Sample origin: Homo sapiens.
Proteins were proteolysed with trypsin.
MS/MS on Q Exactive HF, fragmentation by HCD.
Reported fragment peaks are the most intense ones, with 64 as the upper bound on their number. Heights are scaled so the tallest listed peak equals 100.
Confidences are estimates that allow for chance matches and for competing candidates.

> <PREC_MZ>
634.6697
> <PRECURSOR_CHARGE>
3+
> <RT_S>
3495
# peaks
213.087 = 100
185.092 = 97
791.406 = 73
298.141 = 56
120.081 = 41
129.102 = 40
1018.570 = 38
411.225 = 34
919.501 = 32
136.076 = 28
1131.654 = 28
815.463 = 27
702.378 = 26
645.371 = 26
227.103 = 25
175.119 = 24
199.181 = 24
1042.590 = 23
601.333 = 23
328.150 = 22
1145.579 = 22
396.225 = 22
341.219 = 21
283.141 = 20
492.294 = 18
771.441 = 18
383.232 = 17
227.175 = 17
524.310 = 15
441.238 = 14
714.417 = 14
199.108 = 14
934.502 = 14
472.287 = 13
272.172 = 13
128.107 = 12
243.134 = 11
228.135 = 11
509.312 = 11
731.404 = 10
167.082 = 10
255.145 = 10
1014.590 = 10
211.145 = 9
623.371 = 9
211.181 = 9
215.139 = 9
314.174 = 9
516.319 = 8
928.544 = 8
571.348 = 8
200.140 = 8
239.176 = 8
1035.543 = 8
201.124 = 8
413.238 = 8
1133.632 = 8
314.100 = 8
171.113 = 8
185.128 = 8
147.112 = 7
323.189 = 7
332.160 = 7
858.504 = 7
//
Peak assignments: 128.11 (a1), 136.08 (imm(Y)), 175.12 (y1), 228.14 (y4-17^2+), 243.13 (a2), 255.15 (y2-17), 272.17 (y2), 328.15 (b3), 413.24 (a4), 441.24 (b4), 472.29 (y4), 601.33 (y5), 714.42 (y6), 934.50 (y8), 1035.54 (y9)
Proposed sequence: (ac)-LDGLVETPTGYIESLPR (probable, 85%)
Modified residues: acetylation on the N-terminus | Elemental formula: C85H136N20O29 | Calculated mass: 1900.9782 Da | Precursor mass error: +4.8 ppm | Matched intensity: 17% | Bond coverage: 9 of 16 | From protein: Nucleosome assembly protein 1-like 1 (NAP1L1, P55209) | Protein's organism: Homo sapiens | Residues whose order the peaks leave open: L1-G3, V5-P8, G10-Y11, S14-L15